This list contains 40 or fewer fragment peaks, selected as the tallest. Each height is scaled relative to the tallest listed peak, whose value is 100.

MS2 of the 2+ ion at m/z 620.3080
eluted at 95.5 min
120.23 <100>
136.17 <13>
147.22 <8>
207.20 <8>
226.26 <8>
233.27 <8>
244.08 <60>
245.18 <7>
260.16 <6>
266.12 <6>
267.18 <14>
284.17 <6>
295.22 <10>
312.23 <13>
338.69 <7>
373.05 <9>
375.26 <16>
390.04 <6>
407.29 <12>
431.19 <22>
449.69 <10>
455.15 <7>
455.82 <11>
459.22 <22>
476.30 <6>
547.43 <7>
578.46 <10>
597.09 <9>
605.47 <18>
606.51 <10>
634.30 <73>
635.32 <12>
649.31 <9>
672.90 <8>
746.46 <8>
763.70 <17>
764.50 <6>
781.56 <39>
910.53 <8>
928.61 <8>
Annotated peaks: 120.23 = Imm-F | 147.22 = y1+ | 226.26 = y2-H2O+ | 244.08 = y2+ | 284.17 = a3+ | 295.22 = b3-NH3+ | 312.23 = b3+ | 375.26 = y3+ | 431.19 = a4+ | 455.82 = y8-H2O++ | 459.22 = b4+ | 476.30 = y4+ | 547.43 = y5+ | 634.30 = y6+ | 635.32 = y6+ iso1 | 746.46 = b7-H2O+ | 781.56 = y7+ | 910.53 = y8-H2O+ | 928.61 = y8+
Proposed sequence: (pyro)-QSLFFSATMPK - very high
Mods: cyclisation to pyroglutamate on the N-terminus
Elemental formula: C58H86N12O16S
Cleavages seen: 8 of 10
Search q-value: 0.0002
Protein match: DEAD-box ATP-dependent RNA helicase RhpA (Mchl_2794, B7KPP7)
Residues: 182-192
Species: Methylorubrum extorquens

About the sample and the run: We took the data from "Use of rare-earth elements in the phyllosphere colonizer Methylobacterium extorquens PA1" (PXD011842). This one is from Methylorubrum extorquens PA1. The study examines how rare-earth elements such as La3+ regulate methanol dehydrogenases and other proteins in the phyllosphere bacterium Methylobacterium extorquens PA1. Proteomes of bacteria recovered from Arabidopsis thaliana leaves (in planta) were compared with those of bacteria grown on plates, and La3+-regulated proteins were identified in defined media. Conditions of this sample: strain: PA1; material: bacterial cells. Cleaved with trypsin. Peptides were fragmented with HCD and the spectra were recorded on Orbitrap Fusion. Expect fragment mass errors of up to 0.5 m/z.